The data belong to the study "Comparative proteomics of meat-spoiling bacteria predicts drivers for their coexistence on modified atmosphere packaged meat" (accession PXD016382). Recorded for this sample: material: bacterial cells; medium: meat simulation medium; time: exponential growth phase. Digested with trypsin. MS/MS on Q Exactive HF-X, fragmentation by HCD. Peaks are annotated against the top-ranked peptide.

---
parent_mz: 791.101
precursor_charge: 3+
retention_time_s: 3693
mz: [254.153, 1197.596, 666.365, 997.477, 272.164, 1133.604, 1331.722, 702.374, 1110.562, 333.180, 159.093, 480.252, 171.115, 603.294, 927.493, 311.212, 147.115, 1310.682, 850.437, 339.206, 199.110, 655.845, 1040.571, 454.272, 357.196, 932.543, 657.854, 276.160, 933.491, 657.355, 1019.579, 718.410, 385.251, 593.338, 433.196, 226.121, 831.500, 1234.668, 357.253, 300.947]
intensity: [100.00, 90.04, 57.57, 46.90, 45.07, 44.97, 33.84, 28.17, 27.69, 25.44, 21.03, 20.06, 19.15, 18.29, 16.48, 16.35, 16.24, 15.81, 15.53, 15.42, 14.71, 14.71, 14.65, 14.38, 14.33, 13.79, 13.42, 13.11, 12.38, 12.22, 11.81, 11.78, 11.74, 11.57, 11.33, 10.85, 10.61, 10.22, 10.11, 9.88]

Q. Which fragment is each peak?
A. 666.365 -> y12++, 1133.604 -> y10, 1331.722 -> y12, 702.374 -> b6, 159.093 -> imm. W, 171.115 -> b2, 927.493 -> b9, 147.115 -> y1, 339.206 -> internal-PAGI, 199.110 -> internal-PT, 1040.571 -> b10, 357.196 -> b3, 932.543 -> y8, 657.854 -> y12-NH3++, 276.160 -> y2, 657.355 -> y12-H2O++, 1019.579 -> y9, 718.410 -> y6, 433.196 -> internal-WVM(+15.99), 226.121 -> internal-PAG, 831.500 -> y7, 1234.668 -> y11

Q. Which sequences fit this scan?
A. AVWVM(+15.99)VPAGIPTNSTIDTLIEK
Confidence: very strong
Looks chimeric with: GTLLSIM(+15.99)QELFGEK [z=2] - 272.164 -> b3, 333.180 -> y3, 385.251 -> b4, 480.252 -> y4, 593.338 -> y5, 850.437 -> y7, 997.477 -> y8, 1110.562 -> y9, 1197.596 -> y10, 1310.682 -> y11